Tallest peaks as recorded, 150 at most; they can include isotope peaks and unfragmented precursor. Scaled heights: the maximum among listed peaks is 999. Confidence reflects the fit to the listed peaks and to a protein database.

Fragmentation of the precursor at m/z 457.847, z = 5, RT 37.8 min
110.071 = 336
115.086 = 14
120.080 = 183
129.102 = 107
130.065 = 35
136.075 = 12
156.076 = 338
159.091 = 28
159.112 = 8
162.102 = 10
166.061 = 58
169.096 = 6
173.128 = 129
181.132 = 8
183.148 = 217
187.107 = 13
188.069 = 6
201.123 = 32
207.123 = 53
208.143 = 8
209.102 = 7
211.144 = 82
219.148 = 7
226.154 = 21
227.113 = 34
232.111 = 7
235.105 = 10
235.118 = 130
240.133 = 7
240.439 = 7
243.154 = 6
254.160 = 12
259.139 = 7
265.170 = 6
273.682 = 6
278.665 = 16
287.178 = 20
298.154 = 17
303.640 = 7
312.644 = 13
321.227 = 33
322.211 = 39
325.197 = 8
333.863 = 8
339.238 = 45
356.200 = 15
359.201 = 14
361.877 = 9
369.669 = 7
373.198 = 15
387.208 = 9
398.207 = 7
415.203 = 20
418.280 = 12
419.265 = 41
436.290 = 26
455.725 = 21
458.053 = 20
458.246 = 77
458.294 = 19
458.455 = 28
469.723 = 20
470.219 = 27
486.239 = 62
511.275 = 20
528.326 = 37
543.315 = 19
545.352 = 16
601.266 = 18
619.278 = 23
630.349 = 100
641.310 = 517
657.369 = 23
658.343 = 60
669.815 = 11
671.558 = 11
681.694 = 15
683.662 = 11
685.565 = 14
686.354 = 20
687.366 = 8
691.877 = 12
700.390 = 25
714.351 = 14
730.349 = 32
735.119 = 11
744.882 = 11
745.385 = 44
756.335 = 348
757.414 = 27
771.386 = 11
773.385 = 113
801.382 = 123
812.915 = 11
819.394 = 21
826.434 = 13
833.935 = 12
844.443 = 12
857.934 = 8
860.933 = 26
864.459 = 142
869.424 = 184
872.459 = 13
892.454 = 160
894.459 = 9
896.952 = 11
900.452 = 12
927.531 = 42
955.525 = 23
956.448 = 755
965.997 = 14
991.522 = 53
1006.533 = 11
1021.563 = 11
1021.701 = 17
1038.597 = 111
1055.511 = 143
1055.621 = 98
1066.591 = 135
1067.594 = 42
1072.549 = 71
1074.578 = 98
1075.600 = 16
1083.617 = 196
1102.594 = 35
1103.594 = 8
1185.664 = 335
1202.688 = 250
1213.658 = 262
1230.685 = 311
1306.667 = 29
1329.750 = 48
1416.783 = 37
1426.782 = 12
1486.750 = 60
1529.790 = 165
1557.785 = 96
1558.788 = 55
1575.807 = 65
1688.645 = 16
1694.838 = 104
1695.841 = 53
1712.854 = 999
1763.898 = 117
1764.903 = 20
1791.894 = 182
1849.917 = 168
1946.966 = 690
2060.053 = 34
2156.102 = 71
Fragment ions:
y1 +H 156.076
y2 +A 227.113
y6 641.310
y7 +D 756.335
y8 +L 869.424
y9 +S 956.448
y10 +V 1055.511
y13^2 +AWF 730.349
y15 +PR 1712.854
y16 +H 1849.917
y17 +P 1946.966
y18 +L 2060.053
b2 +KP 226.154
b3 +L 339.238
b4 +P 436.290
b5^2 +H 287.178
b9 1083.617
b9^3 361.877
b10 +F 1230.685
b11 +V 1329.750
b12 +S 1416.783
y2-H2O 209.102
y6-NH3^2 312.644
y7-H2O^2 369.669
y9-H2O^2 469.723
y9-NH3^2 470.219
y15-H2O 1694.838
b2-H2O 208.143
b3-H2O 321.227
b3-NH3 322.211
b4-H2O 418.280
b4-NH3 419.265
b5-NH3^2 278.665
b9-NH3 1066.591
b10-NH3 1213.658
a9 1055.621
a10 1202.688
int. VS-CO 159.112
int. VS-H2O 169.096
int. SL-CO 173.128
int. PL-CO 183.148
int. VS 187.107
int. SL 201.123
int. PH-CO 207.123
int. PL 211.144
int. PH 235.118
int. PR 254.160
int. PRA 325.197
int. GRSN 415.203
int. PRAW 511.275
int. PRAWF 658.343
int. PHPRAW 745.385
int. PRAWFV 757.414
Imm-H 110.071
Imm-F 120.080
Imm-W 159.091
b9-NH3 13C 1067.594
y15-H2O 13C 1695.841
Suggested sequence: KPLPHPRAWFVSLDGRSNAH, probability 99%
Elemental formula: C104H157N33O26
Theoretical neutral mass: 2284.1978 Da
From protein: Family with sequence similarity 171 member A1 (FAM171A1, F1MJA5)
Position in protein: 706-725
Precursor neutral mass: 2284.199 Da
Residues whose order the peaks leave open: K1-P2, P6-R7, A8-W9, G15-N18

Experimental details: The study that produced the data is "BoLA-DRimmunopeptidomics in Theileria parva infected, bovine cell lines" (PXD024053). Sample: Bos taurus. Enzyme: none (no digestion step).